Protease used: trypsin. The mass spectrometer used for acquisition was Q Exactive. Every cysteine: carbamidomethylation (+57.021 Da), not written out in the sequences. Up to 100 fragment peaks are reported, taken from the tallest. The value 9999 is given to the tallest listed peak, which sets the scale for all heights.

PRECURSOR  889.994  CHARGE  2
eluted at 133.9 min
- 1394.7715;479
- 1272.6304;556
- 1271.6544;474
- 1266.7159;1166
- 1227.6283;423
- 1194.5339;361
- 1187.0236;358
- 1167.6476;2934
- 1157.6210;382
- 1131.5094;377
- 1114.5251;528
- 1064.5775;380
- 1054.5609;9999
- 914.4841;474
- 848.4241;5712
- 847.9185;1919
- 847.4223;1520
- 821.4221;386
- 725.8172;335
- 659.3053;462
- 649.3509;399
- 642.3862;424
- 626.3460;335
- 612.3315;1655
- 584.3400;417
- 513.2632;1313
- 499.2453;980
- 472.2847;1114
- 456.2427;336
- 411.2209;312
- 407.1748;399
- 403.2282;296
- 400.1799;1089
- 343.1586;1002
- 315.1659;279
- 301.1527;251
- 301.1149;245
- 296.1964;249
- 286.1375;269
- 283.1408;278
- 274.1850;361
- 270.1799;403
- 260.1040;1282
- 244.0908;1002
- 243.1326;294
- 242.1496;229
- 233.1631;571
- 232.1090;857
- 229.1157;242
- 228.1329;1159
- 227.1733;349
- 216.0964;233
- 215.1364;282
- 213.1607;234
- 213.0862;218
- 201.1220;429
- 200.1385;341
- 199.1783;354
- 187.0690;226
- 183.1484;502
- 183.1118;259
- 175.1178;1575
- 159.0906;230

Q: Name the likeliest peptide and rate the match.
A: GVIDGAVIPWEVAPSIR - 99%

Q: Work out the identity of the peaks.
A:
m/z 1054.5609: y(9)
m/z 1167.6476: y(10)
m/z 612.3315: b(7)
m/z 175.1178: y(1)
m/z 513.2632: b(6)
m/z 1266.7159: y(11)
m/z 228.1329: int(GAV)
m/z 472.2847: y(4)
m/z 244.0908: int(DGA)
m/z 343.1586: int(DGAV)
m/z 1394.7715: y(13)
m/z 201.1220: int(SI)
m/z 642.3862: y(6)
m/z 584.3400: a(7)
m/z 270.1799: b(3)
m/z 286.1375: int(IDG)
m/z 183.1118: int(SI-H2O)
m/z 229.1157: int(ID)
m/z 213.1607: int(VI)
m/z 159.0906: immonium W

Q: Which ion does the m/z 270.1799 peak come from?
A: m/z 270.1799 corresponds to b(3), i.e. the first 3 residues (GVI), charge 1+.

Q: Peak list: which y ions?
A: y1, y4, y6, y9, y10, y11 and y13.

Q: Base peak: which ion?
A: m/z: 1054.5609 | Ion: y(9) | Description: the last 9 residues (PWEVAPSIR), charge 1+

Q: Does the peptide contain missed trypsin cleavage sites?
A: Zero missed sites.